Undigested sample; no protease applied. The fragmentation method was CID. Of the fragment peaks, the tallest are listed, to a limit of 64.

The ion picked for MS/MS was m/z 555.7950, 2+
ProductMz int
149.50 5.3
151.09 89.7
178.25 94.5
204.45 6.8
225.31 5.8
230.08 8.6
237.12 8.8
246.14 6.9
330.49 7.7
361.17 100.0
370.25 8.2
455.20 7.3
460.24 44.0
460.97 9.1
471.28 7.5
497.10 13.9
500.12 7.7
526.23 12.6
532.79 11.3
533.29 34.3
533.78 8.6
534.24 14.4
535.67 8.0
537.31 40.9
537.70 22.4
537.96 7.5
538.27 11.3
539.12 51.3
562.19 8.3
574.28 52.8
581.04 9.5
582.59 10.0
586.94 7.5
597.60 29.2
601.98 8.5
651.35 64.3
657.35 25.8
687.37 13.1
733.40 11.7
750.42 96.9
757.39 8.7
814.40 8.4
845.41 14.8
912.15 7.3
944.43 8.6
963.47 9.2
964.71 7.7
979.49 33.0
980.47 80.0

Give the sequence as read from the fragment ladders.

The precursor m/z of 555.7950 at charge 2+ translates to a neutral mass of 1109.575 Da.

From a start of water plus a proton (19.018), the y ions read from the C-terminal end:
y2 246.14: +227.12 = a gap that could be A + R, or L/I + N, or Q + V
y3 361.17: +115.03 = D
y4 460.24: +99.07 = V
y5 574.28: +114.04 = N
y6 687.37: +113.09 = L/I
Difference between MH+ and the last y ion: 423.21 = an unassigned stretch

b series, read from the N-terminus, beginning at a proton (1.007):
b? 537.31: +536.30 = an unassigned stretch
b? 651.35: +114.04 = N
b? 750.42: +99.07 = V
b? 979.49: +229.07 = a gap that could be D + N
Mass difference, last b ion to MH+ minus H2O: 113.08 = L/I

Between the cleavages of b 979.49 and y 246.14, by the precursor mass: 114.04 = N

Putting the steps together: [423.21 Da]LNVDNL. This is not a full sequence. L is written for L/I.

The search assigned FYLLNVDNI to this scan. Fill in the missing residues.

423.21 Da is FYL, whose residues add up to 423.216.
Its calculated mass is 1109.576 Da, and the precursor gives 1109.575.

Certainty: 99%
Ion assignments:
ion	m/z
y2	246.14
y3	361.17
y4	460.24
b4	537.31
y5	574.28
b5	651.35
y6	687.37
b6-NH3	733.40
b6	750.42
b8	979.49